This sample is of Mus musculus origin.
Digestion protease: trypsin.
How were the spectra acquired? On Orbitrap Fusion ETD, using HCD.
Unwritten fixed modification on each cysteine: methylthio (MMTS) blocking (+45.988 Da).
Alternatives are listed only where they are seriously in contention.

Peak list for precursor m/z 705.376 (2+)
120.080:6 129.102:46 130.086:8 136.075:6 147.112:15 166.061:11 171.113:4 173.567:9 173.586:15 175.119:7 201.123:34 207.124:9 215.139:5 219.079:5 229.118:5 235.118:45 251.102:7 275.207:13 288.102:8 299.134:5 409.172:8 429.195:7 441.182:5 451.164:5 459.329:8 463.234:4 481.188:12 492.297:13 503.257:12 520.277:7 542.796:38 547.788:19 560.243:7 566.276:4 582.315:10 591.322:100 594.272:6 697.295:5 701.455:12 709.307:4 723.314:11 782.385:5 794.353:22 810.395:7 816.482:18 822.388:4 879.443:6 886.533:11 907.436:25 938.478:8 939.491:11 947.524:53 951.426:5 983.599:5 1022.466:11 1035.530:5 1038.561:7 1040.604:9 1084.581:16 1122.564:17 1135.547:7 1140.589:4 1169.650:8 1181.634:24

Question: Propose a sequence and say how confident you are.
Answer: DIPHMDIEALKK
Certainty: 0.99

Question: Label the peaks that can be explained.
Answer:
ion	m/z
y1	147.112
y2	275.207
y4	459.329
y6	701.455
y7	816.482
y8	947.524
y9	1084.581
y9^2	542.796
y10	1181.634
y10^2	591.322
b2	229.118
b4	463.234
b5	594.272
b6	709.307
b7	822.388
b8	951.426
b9	1022.466
b10	1135.547
y1-H2O	129.102
y1-NH3	130.086
y10-H2O^2	582.315
a2	201.123
a5	566.276
int. PH-CO	207.124
int. PH	235.118
int. PHMD	481.188
int. PHMDIE	723.314

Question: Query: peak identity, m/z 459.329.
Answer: m/z 459.329 = y4; the last 4 residues (ALKK), charge 1+.